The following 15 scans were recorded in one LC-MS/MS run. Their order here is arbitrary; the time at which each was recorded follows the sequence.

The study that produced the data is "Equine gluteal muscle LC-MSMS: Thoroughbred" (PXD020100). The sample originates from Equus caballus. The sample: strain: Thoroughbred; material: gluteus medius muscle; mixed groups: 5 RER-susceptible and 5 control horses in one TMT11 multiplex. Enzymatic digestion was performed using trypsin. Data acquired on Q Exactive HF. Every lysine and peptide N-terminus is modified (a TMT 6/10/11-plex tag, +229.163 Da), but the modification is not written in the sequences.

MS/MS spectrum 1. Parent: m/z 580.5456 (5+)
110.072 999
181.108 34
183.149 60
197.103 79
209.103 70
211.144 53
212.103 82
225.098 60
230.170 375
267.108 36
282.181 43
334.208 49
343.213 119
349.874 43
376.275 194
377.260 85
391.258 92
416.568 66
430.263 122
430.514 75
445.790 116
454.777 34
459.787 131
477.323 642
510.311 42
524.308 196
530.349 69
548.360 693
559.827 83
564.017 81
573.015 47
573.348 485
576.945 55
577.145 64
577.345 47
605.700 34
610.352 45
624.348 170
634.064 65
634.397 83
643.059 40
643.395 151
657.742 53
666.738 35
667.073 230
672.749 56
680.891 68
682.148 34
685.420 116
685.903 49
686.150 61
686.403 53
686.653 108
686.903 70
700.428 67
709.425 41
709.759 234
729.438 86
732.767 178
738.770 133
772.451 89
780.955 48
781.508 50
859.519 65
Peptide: KGHHEAELKPLAQSHATK, probability 99%
Fragment ions:
110.072,H immonium
548.360,y3+
477.323,y2+
573.348,b9+++
230.170,whole tag
709.759,b13+++
667.073,b12+++
524.308,b5++
376.275,y1+
624.348,b7++
643.395,b11+++
738.770,b14+++
459.787,b4++
343.213,y4++
685.420,y4+
391.258,b3++
772.451,y5+
559.827,b6++
197.103,internal SH-CO
209.103,internal HA
530.349,y3-H2O+
680.891,b8++
416.568,b7+++
859.519,b9++
577.145,parent-NH3^5
225.098,internal SH
183.149,internal PL-CO
576.945,parent-H2O^5
211.144,internal PL
781.508,b3+
334.208,y4-H2O++
577.345,parent-NH3^5 13C
349.874,b5+++
282.181,internal PLA
267.108,internal HE
605.700,b10+++
181.108,internal HA-CO
Elution time: 34.1 minutes

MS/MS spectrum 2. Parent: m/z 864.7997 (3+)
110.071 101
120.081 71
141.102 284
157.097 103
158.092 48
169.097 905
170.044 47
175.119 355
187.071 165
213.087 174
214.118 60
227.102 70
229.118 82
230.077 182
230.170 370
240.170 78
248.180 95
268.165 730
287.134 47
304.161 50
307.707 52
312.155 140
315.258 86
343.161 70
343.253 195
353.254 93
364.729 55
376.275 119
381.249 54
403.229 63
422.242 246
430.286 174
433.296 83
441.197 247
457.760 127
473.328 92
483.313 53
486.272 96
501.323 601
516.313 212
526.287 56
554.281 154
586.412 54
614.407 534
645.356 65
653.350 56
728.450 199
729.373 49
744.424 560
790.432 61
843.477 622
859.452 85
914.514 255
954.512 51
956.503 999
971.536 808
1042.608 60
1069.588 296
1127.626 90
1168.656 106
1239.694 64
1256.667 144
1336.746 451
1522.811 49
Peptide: ISAINDAGVGEPAVIPDVEIVER, probability 99%
Fragment ions:
956.503,y8+
169.097,internal PA
971.536,b8+
268.165,internal PAV
843.477,b6+
501.323,b3+
744.424,y6+
614.407,b4+
1336.746,y12+
230.170,whole tag
175.119,y1+
1069.588,y9+
141.102,internal PA-CO
914.514,b7+
441.197,internal PDVE
516.313,y4+
728.450,b5+
343.253,b1+
230.077,internal ND
213.087,internal PD
430.286,b2+
187.071,internal DA
554.281,internal PDVEI
1256.667,b11+
312.155,internal PDV
1168.656,y10+
157.097,internal GV
473.328,a3+
1127.626,b10+
315.258,a1+
859.452,y7+
229.118,internal VE
227.102,internal EP
343.161,internal IND
645.356,y5+
1239.694,y11+
403.229,y3+
214.118,internal GVG
526.287,y9-H2O++
653.350,internal PDVEIV
586.412,a4+
381.249,internal PAVI
483.313,b3-H2O+
954.512,b8-NH3+
304.161,y2+
1522.811,y14+
158.092,y1-NH3+
287.134,y2-NH3+
Elution time: 105.2 minutes

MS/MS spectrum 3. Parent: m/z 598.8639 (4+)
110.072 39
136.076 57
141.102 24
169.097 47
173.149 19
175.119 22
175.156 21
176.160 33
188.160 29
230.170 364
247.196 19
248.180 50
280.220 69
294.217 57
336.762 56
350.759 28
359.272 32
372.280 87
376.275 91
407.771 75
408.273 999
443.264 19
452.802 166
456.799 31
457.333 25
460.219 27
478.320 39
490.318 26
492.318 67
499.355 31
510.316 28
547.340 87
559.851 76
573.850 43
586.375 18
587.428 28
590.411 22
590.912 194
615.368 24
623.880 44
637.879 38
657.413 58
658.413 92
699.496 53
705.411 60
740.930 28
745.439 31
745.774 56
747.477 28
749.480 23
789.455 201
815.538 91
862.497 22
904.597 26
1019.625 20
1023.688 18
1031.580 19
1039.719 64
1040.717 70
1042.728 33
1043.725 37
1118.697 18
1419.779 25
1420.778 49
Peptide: KLDPAYQVDKGNK, probability 99%
Fragment ions:
408.273,b3++
230.170,whole tag
789.455,y10++
452.802,y4++
815.538,b3+
376.275,y1+
547.340,y3+
559.851,y6++
492.318,b5++
705.411,y8++
294.217,b1++
136.076,Y immonium
169.097,internal PA
623.880,y7++
573.850,b6++
637.879,b7++
456.799,b4++
510.316,y5++
350.759,b2++
587.428,b1+
740.930,y9++
460.219,internal PAYQ
490.318,y2+
904.597,y4+
615.368,y7-NH3++
141.102,internal PA-CO
1019.625,y5+
1118.697,y6+
Elution time: 53.9 minutes

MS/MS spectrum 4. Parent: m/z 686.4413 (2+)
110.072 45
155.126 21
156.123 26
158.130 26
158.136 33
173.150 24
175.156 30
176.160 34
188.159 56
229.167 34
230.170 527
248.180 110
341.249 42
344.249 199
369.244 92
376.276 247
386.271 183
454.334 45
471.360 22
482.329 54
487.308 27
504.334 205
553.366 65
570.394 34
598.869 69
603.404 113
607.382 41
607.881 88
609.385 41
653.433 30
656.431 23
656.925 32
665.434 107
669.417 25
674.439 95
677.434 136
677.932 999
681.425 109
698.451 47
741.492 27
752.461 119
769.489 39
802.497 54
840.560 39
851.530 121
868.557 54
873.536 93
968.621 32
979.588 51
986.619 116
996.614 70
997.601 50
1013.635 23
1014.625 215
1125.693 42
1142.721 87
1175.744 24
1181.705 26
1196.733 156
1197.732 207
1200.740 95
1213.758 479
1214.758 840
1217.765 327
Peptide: RIAQAVQK, probability 99%
Fragment ions:
677.932,parent-NH3++
230.170,whole tag
376.276,y1+
504.334,y2+
386.271,b1+
677.434,parent-H2O++
851.530,b6-NH3+
752.461,b5-NH3+
986.619,y7+
603.404,y3+
681.425,b4-NH3+
674.439,y4+
873.536,y6+
996.614,b7+
553.366,b3-NH3+
482.329,b2-NH3+
868.557,b6+
802.497,y5+
979.588,b7-NH3+
698.451,b4+
769.489,b5+
840.560,a6+
570.394,b3+
968.621,a7+
741.492,a5+
487.308,y2-NH3+
656.431,y4-H2O+
471.360,a2+
Elution time: 36.6 minutes

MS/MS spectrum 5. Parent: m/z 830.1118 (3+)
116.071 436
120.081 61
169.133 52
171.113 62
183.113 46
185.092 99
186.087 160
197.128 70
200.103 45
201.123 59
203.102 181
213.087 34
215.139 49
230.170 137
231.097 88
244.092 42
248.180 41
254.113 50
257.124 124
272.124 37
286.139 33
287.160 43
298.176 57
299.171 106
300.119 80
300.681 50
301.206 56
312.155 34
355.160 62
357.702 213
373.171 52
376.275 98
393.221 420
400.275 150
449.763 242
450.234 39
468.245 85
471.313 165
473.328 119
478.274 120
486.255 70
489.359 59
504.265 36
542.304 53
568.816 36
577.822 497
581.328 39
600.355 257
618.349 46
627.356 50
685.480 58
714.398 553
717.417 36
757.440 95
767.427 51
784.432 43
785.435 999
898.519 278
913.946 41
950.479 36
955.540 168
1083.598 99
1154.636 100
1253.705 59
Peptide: AVAENALGQAVSTTTLIVTESSP, probability 99%
Fragment ions:
785.435,b6+
714.398,b5+
116.071,y1+
898.519,b7+
600.355,b4+
203.102,y2+
955.540,b8+
471.313,b3+
186.087,internal NA
400.275,b2+
230.170,whole tag
257.124,internal GQA
299.171,internal NAL
1154.636,b10+
1083.598,b9+
185.092,y2-H2O+
757.440,a6+
231.097,internal TE
197.128,internal TL-H2O
171.113,internal VA
201.123,internal VT
1253.705,b11+
301.206,b1+
767.427,b6-H2O+
215.139,internal TL
183.113,internal VT-H2O
200.103,internal QA
244.092,internal EN
272.124,y3-H2O+
213.087,internal TE-H2O
Elution time: 124.9 minutes

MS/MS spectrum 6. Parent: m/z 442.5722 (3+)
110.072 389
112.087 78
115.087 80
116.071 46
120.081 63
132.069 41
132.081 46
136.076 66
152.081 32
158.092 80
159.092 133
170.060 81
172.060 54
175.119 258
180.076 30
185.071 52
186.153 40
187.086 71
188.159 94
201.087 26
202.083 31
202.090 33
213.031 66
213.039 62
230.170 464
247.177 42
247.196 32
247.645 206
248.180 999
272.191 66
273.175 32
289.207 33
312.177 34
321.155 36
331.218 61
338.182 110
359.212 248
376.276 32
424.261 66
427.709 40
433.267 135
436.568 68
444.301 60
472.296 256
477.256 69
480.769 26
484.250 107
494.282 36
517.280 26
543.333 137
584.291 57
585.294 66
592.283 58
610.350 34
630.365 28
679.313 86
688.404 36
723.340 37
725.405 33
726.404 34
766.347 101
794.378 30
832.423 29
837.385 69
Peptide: EIASSDRYR, probability 99%
Fragment ions:
230.170,whole tag
175.119,y1+
472.296,b2+
359.212,b1+
247.645,y3++
543.333,b3+
338.182,y2+
484.250,y8++
766.347,y6-NH3+
679.313,y5-NH3+
158.092,y1-NH3+
112.087,R-NH3 immonium
477.256,y3-NH3+
837.385,y7-NH3+
436.568,parent-H2O+++
136.076,Y immonium
331.218,a1+
444.301,a2+
592.283,y4-NH3+
427.709,y7++
321.155,y2-NH3+
494.282,y3+
832.423,b6+
630.365,b4+
Elution time: 29.5 minutes

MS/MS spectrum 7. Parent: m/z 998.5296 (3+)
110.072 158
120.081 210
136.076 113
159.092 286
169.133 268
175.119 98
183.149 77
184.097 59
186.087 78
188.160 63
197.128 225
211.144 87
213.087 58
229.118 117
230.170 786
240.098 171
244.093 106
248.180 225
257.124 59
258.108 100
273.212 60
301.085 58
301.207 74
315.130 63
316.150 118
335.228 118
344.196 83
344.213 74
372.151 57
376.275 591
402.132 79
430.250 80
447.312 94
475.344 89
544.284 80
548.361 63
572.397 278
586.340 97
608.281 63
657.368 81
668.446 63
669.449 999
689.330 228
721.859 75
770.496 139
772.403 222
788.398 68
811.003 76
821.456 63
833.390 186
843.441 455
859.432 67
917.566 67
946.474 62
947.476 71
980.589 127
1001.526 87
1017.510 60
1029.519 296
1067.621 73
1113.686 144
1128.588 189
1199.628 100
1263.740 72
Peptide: NIEGEAWVANEQFYPVFTPPVK, probability 99%
Fragment ions:
669.449,y4+
230.170,whole tag
376.275,y1+
843.441,b6+
1029.519,b7+
159.092,W immonium
572.397,y3+
169.133,internal PV-CO
197.128,internal PV
772.403,b5+
120.081,F immonium
1128.588,b8+
240.098,internal EQ-H2O
1113.686,y8+
770.496,y5+
335.228,y4++
136.076,Y immonium
244.093,internal NE
258.108,internal EQ
1199.628,b9+
586.340,b3+
475.344,y2+
1001.526,a7+
344.196,internal PVF
186.087,internal AN
344.213,b1+
917.566,y6+
315.130,internal ANE
372.151,internal NEQ
Elution time: 114.5 minutes

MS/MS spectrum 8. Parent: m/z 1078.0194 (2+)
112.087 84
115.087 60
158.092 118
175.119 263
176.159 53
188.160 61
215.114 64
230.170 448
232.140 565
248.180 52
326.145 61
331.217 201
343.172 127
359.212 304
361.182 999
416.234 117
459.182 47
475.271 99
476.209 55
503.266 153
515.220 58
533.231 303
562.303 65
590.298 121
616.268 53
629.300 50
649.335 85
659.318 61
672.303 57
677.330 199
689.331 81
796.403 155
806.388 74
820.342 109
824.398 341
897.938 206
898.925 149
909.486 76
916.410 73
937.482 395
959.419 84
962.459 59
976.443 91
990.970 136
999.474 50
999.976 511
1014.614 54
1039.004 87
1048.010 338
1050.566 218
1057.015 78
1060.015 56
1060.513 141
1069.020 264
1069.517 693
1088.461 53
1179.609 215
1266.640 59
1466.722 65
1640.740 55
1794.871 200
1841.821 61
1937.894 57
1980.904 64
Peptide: EGSSSFLIESAERGDEGR, probability 99%
Fragment ions:
361.182,y3+
1069.517,parent-NH3++
232.140,y2+
230.170,whole tag
937.482,b7+
824.398,b6+
359.212,b1+
533.231,y5+
1069.020,parent-H2O++
175.119,y1+
1050.566,b8+
1179.609,b9+
897.938,b15++
331.217,a1+
1794.871,b15+
677.330,b5+
796.403,a6+
503.266,b3+
898.925,y17++
990.970,b17++
343.172,y3-H2O+
590.298,b4+
158.092,y1-NH3+
416.234,b2+
475.271,a3+
976.443,y9+
649.335,a5+
112.087,R-NH3 immonium
959.419,y9-NH3+
689.331,y6+
909.486,a7+
806.388,b6-H2O+
1466.722,b12+
562.303,a4+
215.114,y2-NH3+
659.318,b5-H2O+
1266.640,b10+
962.459,b16++
515.220,y5-H2O+
672.303,y6-NH3+
476.209,y4+
1088.461,y10-NH3+
459.182,y4-NH3+
Elution time: 61.5 minutes

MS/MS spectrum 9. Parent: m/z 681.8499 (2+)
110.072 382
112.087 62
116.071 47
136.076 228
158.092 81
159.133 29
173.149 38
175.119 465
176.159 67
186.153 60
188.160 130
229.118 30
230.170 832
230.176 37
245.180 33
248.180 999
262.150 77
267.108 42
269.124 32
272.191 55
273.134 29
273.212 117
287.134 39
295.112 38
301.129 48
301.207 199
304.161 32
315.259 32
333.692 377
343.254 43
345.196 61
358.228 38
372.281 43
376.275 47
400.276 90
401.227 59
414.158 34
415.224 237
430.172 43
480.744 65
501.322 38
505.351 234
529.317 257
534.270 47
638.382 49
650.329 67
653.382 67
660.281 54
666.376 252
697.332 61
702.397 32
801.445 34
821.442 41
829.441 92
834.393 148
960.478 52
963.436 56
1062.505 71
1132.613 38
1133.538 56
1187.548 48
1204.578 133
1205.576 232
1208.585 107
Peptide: AVEHYMVER, probability 99%
Fragment ions:
230.170,whole tag
175.119,y1+
110.072,H immonium
333.692,b4++
529.317,b3+
666.376,b4+
415.224,b5++
136.076,Y immonium
301.207,b1+
834.393,y6+
273.212,a1+
829.441,b5+
400.276,b2+
158.092,y1-NH3+
1062.505,y8+
480.744,b6++
112.087,R-NH3 immonium
697.332,y5+
963.436,y7+
960.478,b6+
638.382,a4+
301.129,internal HY
534.270,y4+
372.281,a2+
430.172,internal EHY
267.108,internal EH
287.134,y2-NH3+
501.322,a3+
295.112,internal YM
801.445,a5+
304.161,y2+
229.118,internal VE
273.134,internal HY-CO
Elution time: 40.7 minutes

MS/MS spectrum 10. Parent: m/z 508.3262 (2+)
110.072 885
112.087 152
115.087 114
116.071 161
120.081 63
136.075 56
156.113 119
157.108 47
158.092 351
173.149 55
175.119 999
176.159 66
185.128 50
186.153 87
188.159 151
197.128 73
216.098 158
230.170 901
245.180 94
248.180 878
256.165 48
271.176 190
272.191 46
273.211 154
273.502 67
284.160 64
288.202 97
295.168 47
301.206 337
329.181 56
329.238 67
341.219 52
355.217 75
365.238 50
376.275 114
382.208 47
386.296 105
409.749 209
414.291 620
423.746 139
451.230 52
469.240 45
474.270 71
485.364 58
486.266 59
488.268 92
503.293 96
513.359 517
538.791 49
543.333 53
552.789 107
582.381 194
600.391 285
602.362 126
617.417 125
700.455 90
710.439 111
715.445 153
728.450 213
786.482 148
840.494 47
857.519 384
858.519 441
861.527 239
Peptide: ALVSQLR, probability 99%
Fragment ions:
175.119,y1+
230.170,whole tag
414.291,b2+
513.359,b3+
158.092,y1-NH3+
301.206,b1+
600.391,b4+
728.450,b5+
582.381,b4-H2O+
271.176,y2-NH3+
273.211,a1+
715.445,y6+
112.087,R-NH3 immonium
602.362,y5+
710.439,b5-H2O+
386.296,a2+
288.202,y2+
503.293,y4+
700.455,a5+
486.266,y4-NH3+
485.364,a3+
329.181,internal SQL
157.108,y1-H2O+
Elution time: 53.2 minutes

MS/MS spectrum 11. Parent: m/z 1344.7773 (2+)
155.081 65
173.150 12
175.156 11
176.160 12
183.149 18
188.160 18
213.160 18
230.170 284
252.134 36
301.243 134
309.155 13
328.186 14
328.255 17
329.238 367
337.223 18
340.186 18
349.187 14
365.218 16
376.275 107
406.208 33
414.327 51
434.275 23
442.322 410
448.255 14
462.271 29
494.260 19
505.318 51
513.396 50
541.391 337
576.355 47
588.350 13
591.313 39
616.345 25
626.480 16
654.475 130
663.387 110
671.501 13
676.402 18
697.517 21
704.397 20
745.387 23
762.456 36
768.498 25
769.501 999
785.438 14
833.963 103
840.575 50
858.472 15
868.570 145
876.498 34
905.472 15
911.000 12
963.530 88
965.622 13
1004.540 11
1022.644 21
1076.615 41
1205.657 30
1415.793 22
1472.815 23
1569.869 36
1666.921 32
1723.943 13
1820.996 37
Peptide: VIVLDVPGPPGPIEISNVSAEK, probability 99%
Fragment ions:
769.501,b5+
442.322,b2+
329.238,b1+
541.391,b3+
230.170,whole tag
868.570,b6+
301.243,a1+
654.475,b4+
663.387,y4+
376.275,y1+
833.963,y14++
963.530,y7+
155.081,internal PG
505.318,y2+
414.327,a2+
840.575,a6+
513.396,a3+
576.355,y3+
1076.615,y8+
591.313,internal PPGPIE
1820.996,y16+
762.456,y5+
252.134,internal PGP
1569.869,y13+
876.498,y6+
406.208,internal PGPPG
1666.921,y14+
1205.657,y9+
462.271,internal PPGPI
1472.815,y12+
1415.793,y11+
1022.644,b8+
494.260,internal PGPIE
213.160,internal IV
340.186,internal PIE
626.480,a4+
365.218,internal PGPI
785.438,y13++
328.186,internal VLD
349.187,internal PGPP
1723.943,y15+
965.622,b7+
309.155,internal GPPG
911.000,y16++
Elution time: 112.0 minutes

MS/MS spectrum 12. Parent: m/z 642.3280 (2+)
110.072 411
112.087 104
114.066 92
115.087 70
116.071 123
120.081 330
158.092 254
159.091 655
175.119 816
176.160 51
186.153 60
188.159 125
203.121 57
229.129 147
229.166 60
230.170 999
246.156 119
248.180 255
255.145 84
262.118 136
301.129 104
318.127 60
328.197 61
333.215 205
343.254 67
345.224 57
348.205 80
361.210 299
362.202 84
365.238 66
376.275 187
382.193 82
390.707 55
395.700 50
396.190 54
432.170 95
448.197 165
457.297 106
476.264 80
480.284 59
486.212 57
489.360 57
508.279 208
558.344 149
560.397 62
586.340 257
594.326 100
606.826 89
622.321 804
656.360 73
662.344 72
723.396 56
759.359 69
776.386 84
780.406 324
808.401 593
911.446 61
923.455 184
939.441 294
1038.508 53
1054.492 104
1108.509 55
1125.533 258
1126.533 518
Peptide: MFNWMVAR, probability 99%
Fragment ions:
230.170,whole tag
175.119,y1+
622.321,b3+
159.091,W immonium
808.401,b4+
120.081,F immonium
780.406,a4+
361.210,b1+
939.441,b5+
158.092,y1-NH3+
508.279,b2+
333.215,a1+
923.455,y7+
448.197,internal FNW
229.129,y2-NH3+
262.118,internal FN
246.156,y2+
112.087,R-NH3 immonium
301.129,internal NW
594.326,a3+
432.170,internal NWM
776.386,y6+
476.264,y4+
662.344,y5+
759.359,y6-NH3+
328.197,y3-NH3+
911.446,a5+
318.127,internal WM
480.284,a2+
345.224,y3+
1038.508,b6+
Elution time: 92.0 minutes

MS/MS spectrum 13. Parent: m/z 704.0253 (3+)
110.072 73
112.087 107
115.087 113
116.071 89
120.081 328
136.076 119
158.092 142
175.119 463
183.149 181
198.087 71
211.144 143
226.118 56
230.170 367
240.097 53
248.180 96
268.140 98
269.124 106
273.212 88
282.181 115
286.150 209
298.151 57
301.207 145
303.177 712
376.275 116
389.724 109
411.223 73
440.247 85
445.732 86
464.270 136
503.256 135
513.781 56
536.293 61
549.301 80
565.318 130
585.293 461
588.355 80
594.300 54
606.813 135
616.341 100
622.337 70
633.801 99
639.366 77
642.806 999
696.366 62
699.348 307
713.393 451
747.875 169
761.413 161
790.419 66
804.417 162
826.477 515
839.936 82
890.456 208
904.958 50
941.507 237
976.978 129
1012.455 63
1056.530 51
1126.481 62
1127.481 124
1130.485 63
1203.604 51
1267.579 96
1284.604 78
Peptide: AYTGREFDDLPLAEQR, probability 99%
Fragment ions:
642.806,b9++
303.177,y2+
826.477,y7+
175.119,y1+
585.293,b8++
713.393,y6+
230.170,whole tag
120.081,F immonium
699.348,b10++
941.507,y8+
286.150,y2-NH3+
890.456,b6-NH3+
183.149,internal LP-CO
747.875,b11++
804.417,b12++
761.413,b5-NH3+
301.207,b1+
211.144,internal LP
158.092,y1-NH3+
464.270,b2+
503.256,y4+
565.318,b3+
136.076,Y immonium
282.181,internal PLA
389.724,b5++
112.087,R-NH3 immonium
616.341,y5+
633.801,b9-H2O++
1267.579,b9-NH3+
273.212,a1+
445.732,b6-NH3++
839.936,b13++
1284.604,b9+
411.223,internal PLAE
622.337,b4+
696.366,y6-NH3+
1203.604,y10+
1056.530,y9+
Elution time: 71.0 minutes

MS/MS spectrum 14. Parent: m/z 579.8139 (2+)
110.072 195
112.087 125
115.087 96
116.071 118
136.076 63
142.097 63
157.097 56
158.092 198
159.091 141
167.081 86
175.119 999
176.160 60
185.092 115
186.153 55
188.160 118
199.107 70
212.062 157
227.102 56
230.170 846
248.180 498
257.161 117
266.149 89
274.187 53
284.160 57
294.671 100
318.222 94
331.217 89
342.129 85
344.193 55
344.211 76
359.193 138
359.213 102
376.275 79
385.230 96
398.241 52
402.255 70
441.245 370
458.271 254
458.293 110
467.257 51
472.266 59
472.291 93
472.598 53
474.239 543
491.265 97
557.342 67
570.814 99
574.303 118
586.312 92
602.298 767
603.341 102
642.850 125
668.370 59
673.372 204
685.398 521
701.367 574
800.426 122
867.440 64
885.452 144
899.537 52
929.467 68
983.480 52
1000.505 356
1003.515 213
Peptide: EDQVPSVR, probability 99%
Fragment ions:
175.119,y1+
230.170,whole tag
602.298,b3+
701.367,b4+
474.239,b2+
685.398,y6+
441.245,y4-NH3+
458.271,y4+
673.372,a4+
158.092,y1-NH3+
885.452,b6+
112.087,R-NH3 immonium
800.426,y7+
574.303,a3+
257.161,y2-NH3+
185.092,internal PS
359.213,b1+
570.814,parent-H2O++
266.149,internal VPS-H2O
331.217,a1+
167.081,internal PS-H2O
557.342,y5+
867.440,b6-H2O+
668.370,y6-NH3+
284.160,internal VPS
157.097,internal PS-CO
344.193,y3-NH3+
274.187,y2+
Elution time: 42.2 minutes

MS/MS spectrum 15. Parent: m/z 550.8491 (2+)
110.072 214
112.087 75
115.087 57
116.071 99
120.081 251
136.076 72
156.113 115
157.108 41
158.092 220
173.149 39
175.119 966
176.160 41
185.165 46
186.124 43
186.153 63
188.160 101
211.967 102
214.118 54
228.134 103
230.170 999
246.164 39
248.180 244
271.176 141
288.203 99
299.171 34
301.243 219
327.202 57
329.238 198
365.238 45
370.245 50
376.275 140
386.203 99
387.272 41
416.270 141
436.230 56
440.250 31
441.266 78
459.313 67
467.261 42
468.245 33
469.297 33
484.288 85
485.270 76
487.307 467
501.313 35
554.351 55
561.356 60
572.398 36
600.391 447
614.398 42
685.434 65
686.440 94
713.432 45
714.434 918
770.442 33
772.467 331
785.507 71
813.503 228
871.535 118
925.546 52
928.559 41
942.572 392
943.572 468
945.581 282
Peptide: VSALNVLR, probability 99%
Fragment ions:
230.170,whole tag
175.119,y1+
714.434,b5+
487.307,b3+
600.391,b4+
772.467,y7+
813.503,b6+
158.092,y1-NH3+
301.243,a1+
329.238,b1+
271.176,y2-NH3+
416.270,b2+
228.134,internal LN
288.203,y2+
386.203,internal SALN
686.440,a5+
484.288,y4-NH3+
112.087,R-NH3 immonium
785.507,a6+
459.313,a3+
685.434,y6+
327.202,internal LNV
214.118,internal NV
370.245,y3-NH3+
186.124,internal NV-CO
614.398,y5+
387.272,y3+
157.108,y1-H2O+
572.398,a4+
501.313,y4+
299.171,internal ALN
469.297,b3-H2O+
Elution time: 70.1 minutes